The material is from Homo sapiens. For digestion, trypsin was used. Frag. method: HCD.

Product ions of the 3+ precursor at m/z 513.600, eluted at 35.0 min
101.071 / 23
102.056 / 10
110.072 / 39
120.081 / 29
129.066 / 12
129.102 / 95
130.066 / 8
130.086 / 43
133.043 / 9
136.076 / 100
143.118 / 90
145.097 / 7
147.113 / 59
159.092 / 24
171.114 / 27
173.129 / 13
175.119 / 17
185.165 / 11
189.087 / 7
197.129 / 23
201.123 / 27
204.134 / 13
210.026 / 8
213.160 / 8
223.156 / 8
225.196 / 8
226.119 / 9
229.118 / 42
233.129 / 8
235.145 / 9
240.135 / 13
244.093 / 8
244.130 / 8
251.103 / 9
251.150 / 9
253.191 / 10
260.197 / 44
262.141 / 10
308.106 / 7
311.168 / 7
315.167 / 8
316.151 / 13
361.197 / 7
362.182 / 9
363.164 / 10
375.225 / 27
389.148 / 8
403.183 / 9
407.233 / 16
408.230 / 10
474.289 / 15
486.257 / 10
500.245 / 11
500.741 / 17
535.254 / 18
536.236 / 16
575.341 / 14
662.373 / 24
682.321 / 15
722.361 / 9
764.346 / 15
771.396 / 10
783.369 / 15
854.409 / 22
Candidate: YDKQ(deam)IDLSTVDLK, fairly confident, 90%
Modifications: deamidation on Q4
Molecular formula: C68H111N15O25
Theoretical neutral mass: 1537.7876 Da
Protein's organism: Homo sapiens
Ion assignments:
| m/z | ion |
|---|---|
| 129.102 | y(1)-H2O |
| 130.086 | y(1)-NH3 |
| 136.076 | imm(Y) |
| 147.113 | y(1) |
| 251.103 | a(2) |
| 260.197 | y(2) |
| 316.151 | DLS internal |
| 375.225 | y(3) |
| 403.183 | STVD internal |
| 474.289 | y(4) |
| 486.257 | DKQ(deam)I internal |
| 536.236 | b(4) |
| 575.341 | y(5) |
| 662.373 | y(6) |
| 764.346 | b(6) |